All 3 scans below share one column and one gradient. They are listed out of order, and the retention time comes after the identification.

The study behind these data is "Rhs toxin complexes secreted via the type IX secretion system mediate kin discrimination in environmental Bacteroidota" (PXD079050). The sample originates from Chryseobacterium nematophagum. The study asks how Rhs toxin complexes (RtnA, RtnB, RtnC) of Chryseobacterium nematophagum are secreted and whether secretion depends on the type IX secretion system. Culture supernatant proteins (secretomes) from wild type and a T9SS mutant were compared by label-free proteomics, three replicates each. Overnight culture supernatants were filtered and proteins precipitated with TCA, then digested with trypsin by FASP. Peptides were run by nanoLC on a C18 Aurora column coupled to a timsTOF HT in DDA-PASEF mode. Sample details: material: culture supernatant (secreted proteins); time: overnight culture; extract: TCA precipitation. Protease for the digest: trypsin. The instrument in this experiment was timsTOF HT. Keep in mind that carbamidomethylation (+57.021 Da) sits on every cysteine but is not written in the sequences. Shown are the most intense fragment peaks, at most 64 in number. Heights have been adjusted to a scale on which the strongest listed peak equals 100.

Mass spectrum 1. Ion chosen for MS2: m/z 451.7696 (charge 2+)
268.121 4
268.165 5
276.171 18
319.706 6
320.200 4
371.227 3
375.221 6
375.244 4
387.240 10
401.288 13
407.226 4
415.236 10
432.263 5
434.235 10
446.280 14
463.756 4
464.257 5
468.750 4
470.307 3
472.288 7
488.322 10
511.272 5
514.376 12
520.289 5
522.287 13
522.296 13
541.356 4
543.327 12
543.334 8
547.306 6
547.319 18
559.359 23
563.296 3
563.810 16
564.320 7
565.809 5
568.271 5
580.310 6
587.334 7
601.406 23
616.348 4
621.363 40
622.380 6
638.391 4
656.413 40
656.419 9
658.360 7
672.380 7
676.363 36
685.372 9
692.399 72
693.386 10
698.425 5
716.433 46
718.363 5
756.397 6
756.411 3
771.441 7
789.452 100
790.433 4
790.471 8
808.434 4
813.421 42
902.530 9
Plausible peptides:
1. IPAVFKID, probability 99%
Ions assigned: 268.165 [int PAV] | 319.706 [b_6-H2O++] | 320.200 [b_6-NH3++] | 375.221 [y_3] | 415.236 [int PAVF] | 446.280 [int AVFK] | 488.322 [int VFKI] | 522.296 [y_4] | 543.327 [int PAVFK] | 621.363 [y_5] | 656.413 [b_6] | 692.399 [y_6] | 771.441 [y_7-H2O] | 789.452 [y_7] | 902.530 [parent]
Eluted at 44.5 min

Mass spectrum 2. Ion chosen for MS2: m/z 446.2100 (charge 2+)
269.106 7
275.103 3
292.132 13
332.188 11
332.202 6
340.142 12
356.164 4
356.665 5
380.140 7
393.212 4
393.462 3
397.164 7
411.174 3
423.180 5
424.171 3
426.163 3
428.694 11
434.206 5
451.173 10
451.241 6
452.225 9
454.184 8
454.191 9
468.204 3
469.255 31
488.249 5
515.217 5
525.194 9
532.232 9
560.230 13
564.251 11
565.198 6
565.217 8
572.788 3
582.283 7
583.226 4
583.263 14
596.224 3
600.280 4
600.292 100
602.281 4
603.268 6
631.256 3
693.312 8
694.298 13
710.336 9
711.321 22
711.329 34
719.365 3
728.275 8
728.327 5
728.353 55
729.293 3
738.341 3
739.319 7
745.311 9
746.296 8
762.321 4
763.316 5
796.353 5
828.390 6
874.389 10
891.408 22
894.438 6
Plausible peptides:
1. YQMHANK, probability 99%
Ions assigned: 269.106 [int MH] | 275.103 [b_2-NH3] | 292.132 [b_2] | 332.188 [y_3] | 340.142 [int MHA] | 356.164 [y_6-NH3++] | 397.164 [int QMH] | 451.241 [y_4-H2O] | 452.225 [y_4-NH3] | 454.184 [int MHAN] | 468.204 [int QMHA] | 469.255 [y_4] | 532.232 [a_4] | 560.230 [b_4] | 583.263 [y_5-NH3] | 600.292 [y_5] | 603.268 [a_5] | 631.256 [b_5] | 711.321 [y_6-NH3] | 728.275 [b_6-NH3] | 728.353 [y_6] | 745.311 [b_6]
Eluted at 18.6 min

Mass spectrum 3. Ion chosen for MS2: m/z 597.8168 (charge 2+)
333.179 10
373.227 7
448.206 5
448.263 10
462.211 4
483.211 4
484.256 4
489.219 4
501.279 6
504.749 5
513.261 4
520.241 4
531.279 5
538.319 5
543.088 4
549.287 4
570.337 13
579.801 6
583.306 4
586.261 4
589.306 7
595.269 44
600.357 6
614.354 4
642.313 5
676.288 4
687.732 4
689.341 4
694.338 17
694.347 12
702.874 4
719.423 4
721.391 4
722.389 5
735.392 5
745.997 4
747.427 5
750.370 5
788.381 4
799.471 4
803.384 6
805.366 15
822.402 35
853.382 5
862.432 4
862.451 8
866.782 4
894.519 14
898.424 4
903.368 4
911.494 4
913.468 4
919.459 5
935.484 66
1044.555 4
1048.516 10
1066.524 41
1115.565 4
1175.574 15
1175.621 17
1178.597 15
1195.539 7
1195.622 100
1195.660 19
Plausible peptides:
1. KMIQVFDGEK, probability 99%
Ions assigned: 333.179 [y_3] | 373.227 [b_3] | 448.206 [y_4] | 484.256 [b_4-NH3] | 501.279 [b_4] | 589.306 [parent-NH3++] | 595.269 [y_5] | 600.357 [b_5] | 694.338 [y_6] | 719.423 [a_6] | 747.427 [b_6] | 805.366 [y_7-NH3] | 822.402 [y_7] | 862.451 [b_7] | 919.459 [b_8] | 935.484 [y_8] | 1048.516 [b_9] | 1066.524 [y_9]
Eluted at 30.0 min